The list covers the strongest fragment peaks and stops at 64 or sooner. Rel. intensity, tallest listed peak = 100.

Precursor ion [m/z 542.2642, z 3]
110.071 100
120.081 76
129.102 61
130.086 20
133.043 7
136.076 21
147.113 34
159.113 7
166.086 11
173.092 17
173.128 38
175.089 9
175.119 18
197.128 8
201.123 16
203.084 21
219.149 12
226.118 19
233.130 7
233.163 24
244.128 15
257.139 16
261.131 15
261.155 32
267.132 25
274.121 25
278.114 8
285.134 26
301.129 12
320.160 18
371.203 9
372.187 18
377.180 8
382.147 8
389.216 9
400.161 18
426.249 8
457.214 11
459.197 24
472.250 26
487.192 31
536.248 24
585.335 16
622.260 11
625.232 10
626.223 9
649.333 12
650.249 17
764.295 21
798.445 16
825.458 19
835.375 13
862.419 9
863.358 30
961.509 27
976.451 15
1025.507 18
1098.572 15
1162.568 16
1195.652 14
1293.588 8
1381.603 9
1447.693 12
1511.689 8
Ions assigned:
m/z 110.071: H immonium
m/z 120.081: F immonium
m/z 129.102: y1-H2O
m/z 130.086: y1-NH3
m/z 136.076: Y immonium
m/z 147.113: y1
m/z 173.128: a2
m/z 201.123: b2
m/z 244.128: y2-NH3
m/z 261.155: y2
m/z 371.203: y3-H2O
m/z 372.187: y3-NH3
m/z 377.180: int(YNV)
m/z 389.216: y3
m/z 400.161: int(DFH)
m/z 472.250: y4-CH4SO
m/z 487.192: int(SDFH)
m/z 536.248: y4
m/z 585.335: y5-CH4SO
m/z 649.333: y5
m/z 798.445: y7-CH4SO
m/z 961.509: y8-CH4SO
m/z 976.451: b8
m/z 1025.507: y8
m/z 1098.572: y9-CH4SO
m/z 1162.568: y9
m/z 1447.693: y12-CH4SO
m/z 1511.689: y12
Possible peptides:
- ISDFHYNVIM[+15.9949]QNK (confidence 0.99)
Formula: C72H109N19O22S; Intensity explained: 57%; Neutral mass: 1623.771 Da; Order not fixed by the main ion series: D3-F4, Y6-V8

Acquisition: The study's record names Spodoptera frugiperda and Trichoplusia ni. The peptides come from proteins digested with trypsin. The software merged each recognised isotope cluster into one peak at charge 1.